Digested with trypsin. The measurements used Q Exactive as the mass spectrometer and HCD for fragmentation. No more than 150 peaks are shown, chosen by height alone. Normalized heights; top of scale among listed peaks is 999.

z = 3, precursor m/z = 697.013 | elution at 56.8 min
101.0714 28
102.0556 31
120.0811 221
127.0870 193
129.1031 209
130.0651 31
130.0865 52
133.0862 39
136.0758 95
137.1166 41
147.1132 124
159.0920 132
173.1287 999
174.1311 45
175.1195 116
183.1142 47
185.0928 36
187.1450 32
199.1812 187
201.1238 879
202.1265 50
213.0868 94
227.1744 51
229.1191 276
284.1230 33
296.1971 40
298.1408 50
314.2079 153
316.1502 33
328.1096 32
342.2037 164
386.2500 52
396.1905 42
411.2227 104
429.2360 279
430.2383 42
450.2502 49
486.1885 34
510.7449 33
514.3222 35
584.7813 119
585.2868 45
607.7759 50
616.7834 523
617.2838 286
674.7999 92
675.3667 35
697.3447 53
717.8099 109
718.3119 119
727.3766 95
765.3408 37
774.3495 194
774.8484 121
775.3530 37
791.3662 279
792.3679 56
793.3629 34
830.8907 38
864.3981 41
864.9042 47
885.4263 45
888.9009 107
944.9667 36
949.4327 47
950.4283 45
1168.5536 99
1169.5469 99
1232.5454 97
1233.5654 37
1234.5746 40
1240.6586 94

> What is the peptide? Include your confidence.
SLLDIISDPDAGTPEDKM[+15.9949]R, 0.99

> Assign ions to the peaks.
  175.1195 y1
  450.2502 y3
  791.3662 y6
  396.1905 y6^2
  949.4327 y8
  510.7449 y9^2
  1232.5454 y11
  616.7834 y11^2
  717.8099 y13^2
  774.3495 y14^2
  830.8907 y15^2
  944.9667 y17^2
  201.1238 b2
  314.2079 b3
  429.2360 b4
  386.2500 y3-64
  727.3766 y6-64
  1168.5536 y11-64
  584.7813 y11-64^2
  607.7759 y11-18^2
  765.3408 y14-18^2
  183.1142 b2-18
  296.1971 b3-18
  411.2227 b4-18
  173.1287 a2
  185.0928 int. DP-28
  199.1812 int. LL-28
  213.0868 int. DP
  227.1744 int. LL
  229.1191 int. LD
  284.1230 int. PDA
  298.1408 int. ISD-18
  316.1502 int. ISD
  342.2037 int. LLD
  102.0556 immonium E
  174.1311 a2 iso1
  202.1265 b2 iso1
  430.2383 b4 iso1
  585.2868 y11-64^2 iso1
  617.2838 y11^2 iso1
  718.3119 y13^2 iso1
  774.8484 y14^2 iso1
  775.3530 y14^2 iso2
  792.3679 y6 iso1
  950.4283 y8 iso1
  1169.5469 y11-64 iso1